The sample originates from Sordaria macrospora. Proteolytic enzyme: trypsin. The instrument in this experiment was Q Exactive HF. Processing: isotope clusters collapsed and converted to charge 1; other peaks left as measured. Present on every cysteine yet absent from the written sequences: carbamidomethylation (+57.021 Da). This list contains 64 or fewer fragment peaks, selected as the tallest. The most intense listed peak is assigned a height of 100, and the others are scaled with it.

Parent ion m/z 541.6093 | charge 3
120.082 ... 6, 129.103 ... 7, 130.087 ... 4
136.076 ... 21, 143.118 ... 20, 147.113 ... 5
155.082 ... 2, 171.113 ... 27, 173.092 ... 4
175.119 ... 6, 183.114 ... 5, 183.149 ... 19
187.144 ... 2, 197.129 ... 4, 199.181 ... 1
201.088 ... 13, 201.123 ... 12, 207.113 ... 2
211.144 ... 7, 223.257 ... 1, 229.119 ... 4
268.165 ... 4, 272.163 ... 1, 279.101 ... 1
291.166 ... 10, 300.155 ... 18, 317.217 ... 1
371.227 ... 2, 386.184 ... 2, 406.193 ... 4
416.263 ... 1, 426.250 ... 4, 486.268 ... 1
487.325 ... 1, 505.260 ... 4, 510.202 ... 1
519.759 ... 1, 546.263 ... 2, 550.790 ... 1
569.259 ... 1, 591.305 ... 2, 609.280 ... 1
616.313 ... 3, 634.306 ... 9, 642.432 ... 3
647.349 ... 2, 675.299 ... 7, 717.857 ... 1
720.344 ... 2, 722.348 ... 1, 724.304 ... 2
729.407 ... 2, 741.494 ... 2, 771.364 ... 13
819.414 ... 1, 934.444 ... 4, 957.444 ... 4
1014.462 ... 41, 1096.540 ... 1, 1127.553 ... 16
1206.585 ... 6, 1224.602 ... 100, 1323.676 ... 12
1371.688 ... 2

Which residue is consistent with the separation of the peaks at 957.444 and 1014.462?
The step is 57.018; glycine (G) has residue mass 57.021 and matches it.

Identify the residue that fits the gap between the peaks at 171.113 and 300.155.
For a gap of 129.042, the match is glutamate (E), with residue mass 129.043.

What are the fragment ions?
147.113 [y(1) +K]; 291.166 [y(3) +GS]; 406.193 [y(4) +D]; 505.260 [y(5) +V]; 634.306 [y(6) +E]; 771.364 [y(7) +H]; 386.184 [y(7)^2]; 957.444 [y(8) +W]; 1014.462 [y(9) +G]; 1127.553 [y(10) +I]; 1224.602 [y(11) +P]; 1323.676 [y(12) +V]; 171.113 [b(2) +VA]; 300.155 [b(3) +E]; 129.103 [y(1)-18]; 130.087 [y(1)-17]; 1206.585 [y(11)-18]; 717.857 [y(13)-18^2]; 143.118 [a(2)]; 272.163 [a(3)]; 173.092 [internal-AE-28]; 183.149 [internal-PI-28]; 197.129 [internal-VP]; 201.088 [internal-AE]; 201.123 [internal-EV-28]; 211.144 [internal-PI]; 229.119 [internal-EV]; 268.165 [internal-PIG]; 591.305 [internal-PIGWH]; 720.344 [internal-PIGWHE]

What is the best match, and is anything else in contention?
VAEVPIGWHEVDGSK - 0.99

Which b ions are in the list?
b2 and b3.

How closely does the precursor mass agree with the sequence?
The expected m/z is 541.6106, making the error -2.4 ppm.

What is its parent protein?
dolichyl-phosphate beta-glucosyltransferase (SMACR_00968, A0A8S8ZRQ2), residues 395 to 409.